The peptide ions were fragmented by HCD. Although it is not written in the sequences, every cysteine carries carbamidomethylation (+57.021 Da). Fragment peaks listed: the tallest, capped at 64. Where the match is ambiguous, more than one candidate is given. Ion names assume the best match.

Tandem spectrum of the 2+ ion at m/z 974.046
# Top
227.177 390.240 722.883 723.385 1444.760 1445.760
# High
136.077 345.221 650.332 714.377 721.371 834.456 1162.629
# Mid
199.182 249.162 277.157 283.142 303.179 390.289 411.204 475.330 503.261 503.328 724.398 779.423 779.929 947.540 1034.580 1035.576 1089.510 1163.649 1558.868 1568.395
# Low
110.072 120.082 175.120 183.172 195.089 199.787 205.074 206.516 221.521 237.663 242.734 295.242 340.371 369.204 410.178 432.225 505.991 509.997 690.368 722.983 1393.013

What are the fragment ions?
175.120 y1 +R, 303.179 y2 +Q, 432.225 y3 +E, 503.261 y4 +A, 650.332 y5 +F, 721.371 y6 +A, 834.456 y7 +L, 947.540 y8 +L, 1034.580 y9 +S, 1162.629 y10 +Q, 1444.760 y13 +PGQ, 722.883 y13(2+), 779.423 y14(2+) +L, 227.177 b2 +LL, 390.240 b3 +Y, 503.328 b4 +L, 714.377 y13-NH3(2+), 199.182 a2, 475.330 a4, 249.162 internal LY-CO, 277.157 internal LY, 283.142 internal PGQ, 411.204 internal PGQQ, 120.082 imm. F, 136.077 imm. Y, 723.385 y13(2+) 13C, 779.929 y14(2+) 13C, 1035.576 y9 13C, 1445.760 y13 13C

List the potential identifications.
LLYLPGQQSLLAFAEQR, confident

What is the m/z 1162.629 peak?
At m/z 1162.629: y10, corresponding to the last 10 residues (QSLLAFAEQR), charge 1+.

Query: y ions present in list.
y1, y2, y3, y4, y5, y6, y7, y8, y9, y10, y13 and y14.

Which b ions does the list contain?
b2, b3 and b4.

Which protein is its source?
Sialidase-2 (NEU2, Q9Y3R4), residues 25 to 41.